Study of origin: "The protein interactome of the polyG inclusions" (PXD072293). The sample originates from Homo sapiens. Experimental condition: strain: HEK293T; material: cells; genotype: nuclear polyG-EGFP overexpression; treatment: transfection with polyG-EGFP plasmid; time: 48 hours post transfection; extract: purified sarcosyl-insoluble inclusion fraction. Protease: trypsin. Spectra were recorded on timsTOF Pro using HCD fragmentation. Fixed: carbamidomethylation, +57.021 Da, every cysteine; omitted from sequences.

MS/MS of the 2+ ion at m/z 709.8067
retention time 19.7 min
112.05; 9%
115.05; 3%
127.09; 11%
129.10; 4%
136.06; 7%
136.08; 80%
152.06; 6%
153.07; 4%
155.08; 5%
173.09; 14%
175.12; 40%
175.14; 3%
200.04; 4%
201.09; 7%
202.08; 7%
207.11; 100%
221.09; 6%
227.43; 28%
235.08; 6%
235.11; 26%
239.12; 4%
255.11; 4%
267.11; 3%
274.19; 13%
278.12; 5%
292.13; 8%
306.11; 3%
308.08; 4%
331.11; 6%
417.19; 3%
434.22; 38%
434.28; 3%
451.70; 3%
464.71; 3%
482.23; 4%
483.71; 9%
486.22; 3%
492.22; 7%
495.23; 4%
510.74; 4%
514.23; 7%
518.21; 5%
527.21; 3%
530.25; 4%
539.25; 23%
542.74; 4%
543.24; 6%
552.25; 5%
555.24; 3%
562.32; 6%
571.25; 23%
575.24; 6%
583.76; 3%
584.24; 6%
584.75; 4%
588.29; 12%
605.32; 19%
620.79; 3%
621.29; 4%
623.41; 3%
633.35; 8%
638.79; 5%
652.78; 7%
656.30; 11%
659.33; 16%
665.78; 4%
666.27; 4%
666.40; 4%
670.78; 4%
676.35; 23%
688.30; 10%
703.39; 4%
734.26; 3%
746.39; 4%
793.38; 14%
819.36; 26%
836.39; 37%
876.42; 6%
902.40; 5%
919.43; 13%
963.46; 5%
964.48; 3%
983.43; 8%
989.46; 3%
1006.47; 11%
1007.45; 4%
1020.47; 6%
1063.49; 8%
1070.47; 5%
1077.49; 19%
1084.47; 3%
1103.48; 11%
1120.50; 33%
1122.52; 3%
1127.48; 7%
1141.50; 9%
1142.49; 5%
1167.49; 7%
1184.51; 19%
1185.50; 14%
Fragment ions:
* 175.12 = y1
* 274.19 = y2
* 434.22 = y3
* 605.32 = y4
* 676.35 = y5
* 836.39 = y6
* 983.43 = y7
* 492.22 = y7^2
* 1070.47 = y8
* 1127.48 = y9
* 1184.51 = y10
* 235.11 = b2
* 292.13 = b3
* 417.19 = y3-NH3
* 588.29 = y4-NH3
* 659.33 = y5-NH3
* 819.36 = y6-NH3
* 919.43 = y7-CH4SO
* 483.71 = y7-NH3^2
* 1006.47 = y8-CH4SO
* 527.21 = y8-NH3^2
* 1063.49 = y9-CH4SO
* 555.24 = y9-H2O^2
* 1120.50 = y10-CH4SO
* 1167.49 = y10-NH3
* 583.76 = y10-H2O^2
* 584.24 = y10-NH3^2
* 665.78 = y11-NH3^2
* 207.11 = a2
* 115.05 = internal-GG
* 202.08 = internal-GGS
* 221.09 = internal-YG
* 235.08 = internal-SM(ox)
* 278.12 = internal-YGG
* 308.08 = internal-M(ox)C
* 136.08 = imm. Y
Sequence: AYGGSM(ox)CAK(carb)CVR, probability 90%
Formula: C55H91N19O19S3
Monoisotopic mass: 1417.5901 Da
Precursor mass error: +6.2 ppm
Bond coverage: 10 of 11
From protein: Large ribosomal subunit protein eL34 (RPL34, P49207)
Location: 77-88
Species: Homo sapiens